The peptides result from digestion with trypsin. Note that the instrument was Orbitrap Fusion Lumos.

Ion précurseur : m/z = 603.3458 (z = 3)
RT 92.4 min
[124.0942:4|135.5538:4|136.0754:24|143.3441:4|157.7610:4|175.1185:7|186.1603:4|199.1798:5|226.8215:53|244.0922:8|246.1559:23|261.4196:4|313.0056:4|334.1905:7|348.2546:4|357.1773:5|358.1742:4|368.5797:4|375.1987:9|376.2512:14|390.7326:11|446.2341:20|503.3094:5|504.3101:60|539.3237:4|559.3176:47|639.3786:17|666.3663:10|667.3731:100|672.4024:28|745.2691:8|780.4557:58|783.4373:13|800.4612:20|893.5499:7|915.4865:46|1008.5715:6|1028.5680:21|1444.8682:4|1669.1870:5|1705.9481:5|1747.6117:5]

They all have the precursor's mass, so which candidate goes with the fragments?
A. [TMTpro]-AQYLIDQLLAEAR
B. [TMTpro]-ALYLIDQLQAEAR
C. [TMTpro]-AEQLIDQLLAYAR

Answer: A

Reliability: firm
Peak annotations: [(136.0754, "imm. Y"), (175.1185, "y1"), (244.0922, "internal DQ"), (246.1559, "y2"), (348.2546, "a1"), (357.1773, "internal IDQ"), (358.1742, "y3-NH3"), (375.1987, "y3"), (376.2512, "b1"), (446.2341, "y4"), (504.3101, "b2"), (559.3176, "y5"), (639.3786, "a3"), (667.3731, "b3"), (672.4024, "y6"), (780.4557, "b4"), (783.4373, "y7-NH3"), (800.4612, "y7"), (915.4865, "y8"), (1008.5715, "b6"), (1028.5680, "y9")]